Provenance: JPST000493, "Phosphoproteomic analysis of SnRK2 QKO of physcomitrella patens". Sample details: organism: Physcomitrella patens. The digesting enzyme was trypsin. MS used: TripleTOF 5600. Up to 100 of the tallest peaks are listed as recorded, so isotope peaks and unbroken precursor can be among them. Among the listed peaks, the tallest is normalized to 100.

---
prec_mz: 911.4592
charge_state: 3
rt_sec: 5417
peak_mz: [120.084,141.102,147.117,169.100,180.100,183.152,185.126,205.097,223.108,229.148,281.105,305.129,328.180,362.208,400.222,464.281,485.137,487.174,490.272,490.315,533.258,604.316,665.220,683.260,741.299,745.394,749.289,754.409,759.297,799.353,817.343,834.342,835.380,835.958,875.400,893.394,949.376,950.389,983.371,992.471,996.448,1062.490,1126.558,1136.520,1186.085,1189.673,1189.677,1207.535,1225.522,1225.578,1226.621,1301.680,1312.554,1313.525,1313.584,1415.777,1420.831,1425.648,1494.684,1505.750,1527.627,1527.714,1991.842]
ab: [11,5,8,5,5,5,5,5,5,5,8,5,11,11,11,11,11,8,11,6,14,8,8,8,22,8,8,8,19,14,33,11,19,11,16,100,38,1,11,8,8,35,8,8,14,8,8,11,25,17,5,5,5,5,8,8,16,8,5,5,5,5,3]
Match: APITVGDKIPDVTLSYLDDDNQSQK (0.90)
Modifications: none
Elemental formula: C118H190N30O44
Precursor error: +0.2 ppm
Share of listed intensity explained: 37%
Cleavages seen: 9 of 24
Order not fixed by the main ion series: A1-P2, I3-T13, S23-K25
Peaks accounted for: a(2) at 141.102, b(2) at 169.100, y(3) at 362.208, int(VGDK) at 400.222, b(5)-H2O at 464.281, y(4) at 490.272, y(5) at 604.316, b(15)++ at 754.409, y(7)-NH3 at 817.343, b(16)++ at 835.958, y(8) at 949.376, y(9) at 1062.490, b(22)++ at 1186.085, b(12)-NH3 at 1189.673, y(10)-H2O at 1207.535, y(10) at 1225.522, y(11) at 1312.554, b(14) at 1420.831, y(12) at 1425.648